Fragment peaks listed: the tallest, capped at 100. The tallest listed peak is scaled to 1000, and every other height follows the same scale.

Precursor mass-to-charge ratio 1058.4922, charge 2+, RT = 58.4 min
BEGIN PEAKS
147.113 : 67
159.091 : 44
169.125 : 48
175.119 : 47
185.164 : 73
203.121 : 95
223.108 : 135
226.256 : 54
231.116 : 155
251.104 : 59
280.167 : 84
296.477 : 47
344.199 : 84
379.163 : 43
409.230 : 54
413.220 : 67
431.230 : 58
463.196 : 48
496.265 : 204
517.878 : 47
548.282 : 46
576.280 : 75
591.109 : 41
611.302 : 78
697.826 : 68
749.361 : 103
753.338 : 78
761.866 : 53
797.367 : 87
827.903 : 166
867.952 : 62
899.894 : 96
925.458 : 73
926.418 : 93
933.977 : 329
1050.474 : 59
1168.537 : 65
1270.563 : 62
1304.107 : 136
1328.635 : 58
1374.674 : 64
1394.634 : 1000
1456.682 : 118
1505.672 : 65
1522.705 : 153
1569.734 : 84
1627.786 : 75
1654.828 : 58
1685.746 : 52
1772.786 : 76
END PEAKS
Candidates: {"MVLSYQPEELEWDSPHR": "confident, 99%"}
Mods: none; Calculated monoisotopic mass: 2114.9731 Da; Precursor mass error: -1.6 ppm; Bond coverage: 11 of 16; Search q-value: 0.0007; Protein: PHD finger protein 19 (PHF19, Q5T6S3); Organism: Homo sapiens; Order taken from the database: M1-V2, P7-E8, E9-L10, W12-D13, P15-H16
Fragment ions:
159.091: W immonium
175.119: y1
203.121: a2
223.108: internal SY-28
231.116: b2
251.104: internal SY
344.199: b3
379.163: internal SYQ
409.230: y3
413.220: b4-18
431.230: b4
496.265: y4
576.280: b5-18
697.826: y11(2+)
753.338: y12-17(2+)
797.367: y6
926.418: y7
1168.537: y9
1394.634: y11
1522.705: y12
1685.746: y13
1772.786: y14

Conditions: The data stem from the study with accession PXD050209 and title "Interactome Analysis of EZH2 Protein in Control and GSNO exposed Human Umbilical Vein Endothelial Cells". Sample origin: Homo sapiens. Sample conditions: strain: HUVEC; material: endothelial cell lysate; extract: EZH2 immunoprecipitate. Digestion: trypsin. The measurements used Orbitrap Exploris 240 as the mass spectrometer and HCD for fragmentation.